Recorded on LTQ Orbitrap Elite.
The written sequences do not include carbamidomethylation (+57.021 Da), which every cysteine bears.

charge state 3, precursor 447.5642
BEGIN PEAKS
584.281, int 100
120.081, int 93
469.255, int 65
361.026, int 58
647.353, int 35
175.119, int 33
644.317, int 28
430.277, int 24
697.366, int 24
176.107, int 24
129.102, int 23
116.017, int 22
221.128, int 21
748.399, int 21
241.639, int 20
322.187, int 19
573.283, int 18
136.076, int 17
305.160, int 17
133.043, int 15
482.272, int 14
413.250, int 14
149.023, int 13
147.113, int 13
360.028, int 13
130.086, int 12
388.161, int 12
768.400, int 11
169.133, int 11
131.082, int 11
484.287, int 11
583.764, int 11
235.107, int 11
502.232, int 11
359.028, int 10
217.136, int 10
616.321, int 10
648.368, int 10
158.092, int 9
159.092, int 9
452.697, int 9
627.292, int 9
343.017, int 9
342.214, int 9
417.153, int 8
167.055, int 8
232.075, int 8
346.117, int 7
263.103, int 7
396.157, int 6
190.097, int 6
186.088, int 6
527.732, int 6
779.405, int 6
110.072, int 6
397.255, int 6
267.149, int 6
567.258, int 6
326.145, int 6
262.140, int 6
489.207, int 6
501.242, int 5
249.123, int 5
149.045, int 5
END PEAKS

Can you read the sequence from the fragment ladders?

Neutral mass 1339.671 Da (precursor m/z 447.5642, 3+).

y series, read from the C-terminus, beginning at water plus a proton (19.018):
y1 175.119: +156.101 = R
y2 322.187: +147.068 = F
y3 469.255: +147.068 = F
y4 584.281: +115.026 = D
y5 697.366: +113.085 = L/I
y6 768.400: +71.034 = A
Difference between MH+ and the last y ion: 572.28 = residues not identified by this step

b ions, from the N-terminus, starting at a proton (1.007):
b? 342.214: +341.207 = residues not identified by this step
b? 413.250: +71.036 = A
b? 573.283: +160.033 = C(+57.02)
b? 644.317: +71.034 = A

Sequence with mass gaps: {341.207}ACALDFFR. L = Leu or Ile.

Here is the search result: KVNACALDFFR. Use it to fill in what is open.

341.207 Da is KVN, whose residues add up to 341.206.
Peptide mass: 1339.671 Da (calculated).

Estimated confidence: very strong
Peak assignments:
immonium F: 120.081
immonium C(cam): 133.043
y1-NH3: 158.092
y1: 175.119
int NA: 186.088
int AC: 232.075
int DF-CO: 235.107
int DF: 263.103
y2-NH3: 305.160
y2: 322.187
b3: 342.214
int NAC: 346.117
b4: 413.250
int NACA: 417.153
y3: 469.255
b9-H2O 2+: 501.242
y4-NH3: 567.258
b5: 573.283
y4: 584.281
a6: 616.321
b6-NH3: 627.292
b6: 644.317
y5: 697.366
y6: 768.400